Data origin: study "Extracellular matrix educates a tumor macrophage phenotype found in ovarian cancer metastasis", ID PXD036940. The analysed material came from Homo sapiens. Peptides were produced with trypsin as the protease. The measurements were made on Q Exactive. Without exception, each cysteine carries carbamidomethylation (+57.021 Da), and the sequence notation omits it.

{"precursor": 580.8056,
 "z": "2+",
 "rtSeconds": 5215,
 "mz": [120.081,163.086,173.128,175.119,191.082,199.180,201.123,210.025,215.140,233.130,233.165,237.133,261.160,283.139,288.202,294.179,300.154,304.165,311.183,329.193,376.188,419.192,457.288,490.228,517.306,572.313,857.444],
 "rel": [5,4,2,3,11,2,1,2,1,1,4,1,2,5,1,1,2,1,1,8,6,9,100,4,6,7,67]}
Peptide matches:
1. [Carbamyl]-FLDAVDPGRK (0.85)
Calculated monoisotopic mass: 1159.5986 Da
Matched intensity: 82%
Cleavages seen: 6 of 9
Species: Homo sapiens
Neutral mass: 1159.597 Da
Order not shown by the fragments: P7-K10
Peak annotations:
457.288 y4
857.444 y8
191.082 b1
419.192 b3
572.313 y5
120.081 immonium F
163.086 a1
490.228 b4
300.154 internal LDA
304.165 b2
311.183 internal PGR